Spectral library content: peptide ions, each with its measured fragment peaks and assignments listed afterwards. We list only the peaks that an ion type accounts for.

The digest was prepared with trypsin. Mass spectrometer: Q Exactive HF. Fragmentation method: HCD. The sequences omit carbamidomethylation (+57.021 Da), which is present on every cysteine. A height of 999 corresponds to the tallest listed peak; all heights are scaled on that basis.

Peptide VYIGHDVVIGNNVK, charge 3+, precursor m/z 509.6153
110.072	293	immonium H
129.102	96	y1-H2O
130.086	89	y1-NH3
136.076	999	immonium Y
147.113	141	y1
167.093	84	internal GH-CO
171.112	21	internal IG
172.072	54	internal GN
187.108	23	internal DV-CO
195.088	117	internal GH
215.102	15	internal DV
229.094	18	internal NN
235.144	473	a2
246.181	54	y2
249.160	92	internal YI-CO
253.093	88	internal HD
263.139	117	b2
277.155	35	internal YI
285.155	17	internal IGN
286.114	91	internal GNN
308.172	53	internal IGH
310.114	157	internal GHD
314.171	17	internal DVV
322.689	24	y6^2+
328.162	15	internal NNV
343.164	35	b6^2+
352.162	29	internal HDV
360.226	44	y3
385.183	47	internal GNNV
399.200	30	internal IGNN
409.183	63	internal GHDV
423.197	89	internal IGHD
451.231	17	internal HDVV
457.242	19	y4-NH3
474.268	28	y4
514.263	31	y5-NH3
531.288	313	y5
547.800	97	y10^2+
576.311	83	y11^2+
627.344	23	y6-NH3
632.855	58	y12^2+
644.373	264	y6
657.335	20	a6
685.329	119	b6
714.387	52	y13^2+
743.443	122	y7
842.510	68	y8
883.468	47	b8
940.511	15	y9-NH3
957.534	134	y9
1151.612	31	y11
Conf.: 0.99

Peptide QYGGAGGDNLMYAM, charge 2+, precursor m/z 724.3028
101.071	14	a1
104.053	395	immonium M
136.076	999	immonium Y
150.058	446	y1
207.112	176	internal YA-CO
221.095	304	y2
228.135	25	internal NL
230.077	27	internal DN
235.108	182	internal YA
264.134	41	a2
267.116	86	internal MY-CO
275.102	20	b2-NH3
292.128	33	b2
295.110	48	internal MY
332.123	31	b3-NH3
344.122	19	internal GGDN
366.148	23	y3-H2O
384.158	23	y3
388.157	23	b4-H2O
389.145	54	b4-NH3
459.195	15	b5-H2O
460.183	51	b5-NH3
477.208	27	b5
517.206	32	b6-NH3
534.228	13	b6
689.252	17	b8-NH3
706.280	34	b8
802.309	77	b9-H2O
803.295	88	b9-NH3
820.319	174	b9
915.398	100	b10-H2O
916.385	194	b10-NH3
933.403	130	b10
1046.428	51	b11-H2O
1047.412	45	b11-NH3
1064.443	78	b11
Conf.: 0.99